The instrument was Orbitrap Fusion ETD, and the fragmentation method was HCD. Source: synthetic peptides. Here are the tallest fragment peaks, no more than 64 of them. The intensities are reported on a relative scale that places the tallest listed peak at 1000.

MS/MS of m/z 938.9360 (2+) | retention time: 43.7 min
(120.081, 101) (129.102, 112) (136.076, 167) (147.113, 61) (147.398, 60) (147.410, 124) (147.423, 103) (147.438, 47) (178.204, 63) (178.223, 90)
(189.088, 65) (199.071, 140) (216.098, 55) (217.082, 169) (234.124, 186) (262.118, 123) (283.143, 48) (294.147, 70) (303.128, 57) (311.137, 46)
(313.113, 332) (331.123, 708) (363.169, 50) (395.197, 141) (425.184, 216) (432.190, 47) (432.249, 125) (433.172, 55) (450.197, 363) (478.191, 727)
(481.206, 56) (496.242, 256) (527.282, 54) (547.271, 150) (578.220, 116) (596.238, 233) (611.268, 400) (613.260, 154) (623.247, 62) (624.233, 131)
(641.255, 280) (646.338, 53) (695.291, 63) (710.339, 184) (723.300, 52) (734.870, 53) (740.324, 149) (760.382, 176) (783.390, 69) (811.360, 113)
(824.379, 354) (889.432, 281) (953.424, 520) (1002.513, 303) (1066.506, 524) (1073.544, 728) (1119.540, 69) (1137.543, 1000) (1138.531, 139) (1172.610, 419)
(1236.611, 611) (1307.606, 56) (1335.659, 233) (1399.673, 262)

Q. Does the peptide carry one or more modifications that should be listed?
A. Yes, modified as follows: oxidation on M15.

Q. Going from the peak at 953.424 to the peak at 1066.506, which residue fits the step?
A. Between the peaks lies a gap of 113.082, matching leucine or isoleucine (L/I), for which the residue mass is 113.084.

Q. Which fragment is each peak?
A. 120.081 (F immonium), 129.102 (y1-H2O), 136.076 (Y immonium), 147.113 (y1), 189.088 (a2), 199.071 (b2-H2O), 216.098 (int. TN), 217.082 (b2), 234.124 (int. NF-CO), 262.118 (int. NF), 283.143 (int. FY-CO), 294.147 (y2), 303.128 (a3), 311.137 (int. FY), 313.113 (b3-H2O), 331.123 (b3), 363.169 (int. TNF), 395.197 (y3), 425.184 (int. NFY), 432.249 (y4-CH4SO), 450.197 (a4), 478.191 (b4), 496.242 (y4), 547.271 (y5-CH4SO), 611.268 (y5), 613.260 (a5), 623.247 (b5-H2O), 624.233 (b5-NH3), 641.255 (b5), 646.338 (y6-CH4SO), 710.339 (y6), 723.300 (b6-NH3), 740.324 (b6), 760.382 (y7-CH4SO), 811.360 (b7), 824.379 (y7), 889.432 (y8-CH4SO), 953.424 (y8), 1002.513 (y9-CH4SO), 1066.506 (y9), 1073.544 (y10-CH4SO), 1119.540 (y10-H2O), 1137.543 (y10), 1138.531 (y10 13C), 1172.610 (y11-CH4SO), 1236.611 (y11), 1335.659 (y12-CH4SO), 1399.673 (y12)

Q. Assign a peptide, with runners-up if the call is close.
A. DTNFYVALENVDTTM(+15.99)K
Assignment confidence: secure, 99%
Other contenders: nothing close

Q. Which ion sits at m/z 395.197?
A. Peak at m/z 395.197, assigned y3: the last 3 residues (TMK), charge 1+.

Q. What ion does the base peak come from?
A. mz=1137.543; ion=y10; description=the last 10 residues (ALENVDTTMK), charge 1+

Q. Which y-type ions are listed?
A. y1, y2, y3, y4, y5, y6, y7, y8, y9, y10, y11 and y12.